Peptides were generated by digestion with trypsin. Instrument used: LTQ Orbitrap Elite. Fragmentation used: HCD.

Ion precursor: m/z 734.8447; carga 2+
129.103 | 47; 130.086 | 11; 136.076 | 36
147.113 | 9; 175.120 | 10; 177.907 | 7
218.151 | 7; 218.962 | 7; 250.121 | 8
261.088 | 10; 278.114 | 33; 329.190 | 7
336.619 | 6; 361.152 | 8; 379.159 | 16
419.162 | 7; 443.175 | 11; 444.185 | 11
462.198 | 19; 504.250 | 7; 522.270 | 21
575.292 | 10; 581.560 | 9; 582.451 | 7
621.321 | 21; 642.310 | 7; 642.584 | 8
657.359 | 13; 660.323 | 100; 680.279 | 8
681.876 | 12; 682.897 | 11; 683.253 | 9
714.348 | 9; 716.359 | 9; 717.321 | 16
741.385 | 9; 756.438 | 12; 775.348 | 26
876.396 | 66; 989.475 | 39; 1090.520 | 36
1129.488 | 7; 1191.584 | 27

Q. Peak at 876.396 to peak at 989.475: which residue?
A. The gap is 113.079, which matches leucine or isoleucine (L/I), residue mass 113.084.

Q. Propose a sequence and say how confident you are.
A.
1. YNTTITDPETDAK [confident, 99%]

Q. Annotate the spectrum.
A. y1-H2O (129.103), y1-NH3 (130.086), imm Y (136.076), y1 (147.113), y2 (218.151), a2 (250.121), b2-NH3 (261.088), b2 (278.114), b3-H2O (361.152), b3 (379.159), TDPE internal (443.175), b4-H2O (462.198), b5-H2O (575.292), y6-H2O (642.310), y6 (660.323), y7 (775.348), y8 (876.396), y9 (989.475), y10 (1090.520), y11 (1191.584)

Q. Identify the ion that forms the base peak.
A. The peak at m/z 660.323 belongs to y6, i.e. the last 6 residues (PETDAK), charge 1+.

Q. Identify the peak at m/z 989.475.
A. m/z 989.475 is labelled y9, which refers to the last 9 residues (ITDPETDAK), charge 1+.

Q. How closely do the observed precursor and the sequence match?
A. Theory gives m/z 734.8437; the error is then +1.3 ppm.

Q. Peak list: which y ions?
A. y1, y2, y6, y7, y8, y9, y10 and y11.